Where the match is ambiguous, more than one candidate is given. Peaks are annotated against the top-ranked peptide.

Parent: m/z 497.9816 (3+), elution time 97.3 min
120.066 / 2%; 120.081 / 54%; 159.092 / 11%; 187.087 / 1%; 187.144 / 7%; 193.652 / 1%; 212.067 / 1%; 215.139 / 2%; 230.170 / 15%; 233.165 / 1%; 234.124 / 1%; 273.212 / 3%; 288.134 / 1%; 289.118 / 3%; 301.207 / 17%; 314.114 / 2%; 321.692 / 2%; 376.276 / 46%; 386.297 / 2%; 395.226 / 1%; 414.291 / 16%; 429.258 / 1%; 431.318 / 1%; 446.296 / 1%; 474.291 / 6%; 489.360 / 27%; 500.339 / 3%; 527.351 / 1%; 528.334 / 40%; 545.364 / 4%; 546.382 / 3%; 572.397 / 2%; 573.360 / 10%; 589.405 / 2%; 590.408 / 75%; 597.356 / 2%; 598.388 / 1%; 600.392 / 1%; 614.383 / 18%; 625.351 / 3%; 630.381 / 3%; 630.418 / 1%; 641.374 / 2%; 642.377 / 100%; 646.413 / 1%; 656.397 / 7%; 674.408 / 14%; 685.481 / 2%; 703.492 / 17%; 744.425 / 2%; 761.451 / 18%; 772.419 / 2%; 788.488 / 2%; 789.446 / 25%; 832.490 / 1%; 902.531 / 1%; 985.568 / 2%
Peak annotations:
376.28	y(1)
489.36	y(2)
590.41	y(3)
703.49	y(4)
301.21	b(1)
414.29	b(2)
528.33	b(3)
642.38	b(4)
789.45	b(5)
902.53	b(6)
572.40	y(3)-H2O
685.48	y(4)-H2O
474.29	y(6)-NH3^2+
625.35	b(4)-NH3
772.42	b(5)-NH3
985.57	b(7)-H2O
273.21	a(1)
386.30	a(2)
500.34	a(3)
614.38	a(4)
761.45	a(5)
187.14	int. IT-CO
215.14	int. IT
120.08	immonium F
230.17	intact tag
Peptide call: [TMT6plex]-ALNNFITLK[TMT6plex]
P(correct): 99%
Next best: none close
Chemical formula: C64[13C]8H120N14[15N]2O17; Monoisotopic mass: 1490.9226 Da; Precursor mass error: +0.2 ppm; Share of listed intensity explained: 85%; Cleavages seen: 8 of 8; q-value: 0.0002; From protein: Bifunctional phosphoribosylaminoimidazole carboxylase/phosphoribosylaminoimidazole succinocarboxamide synthetase (Paics, Q9I7S8); Position in protein: 409-417; Measured neutral mass: 1490.923 Da; Order not fixed by the main ion series: none

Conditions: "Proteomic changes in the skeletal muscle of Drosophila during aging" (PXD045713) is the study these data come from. Taxonomy: Drosophila melanogaster. Conditions of this sample: run type: fraction series; strain: w1118; material: thorax (skeletal muscle), male; mixed conditions: age 1 week and 8 weeks; fraction: 15. Protease used: trypsin. Note that the data were acquired on Orbitrap Fusion with HCD fragmentation.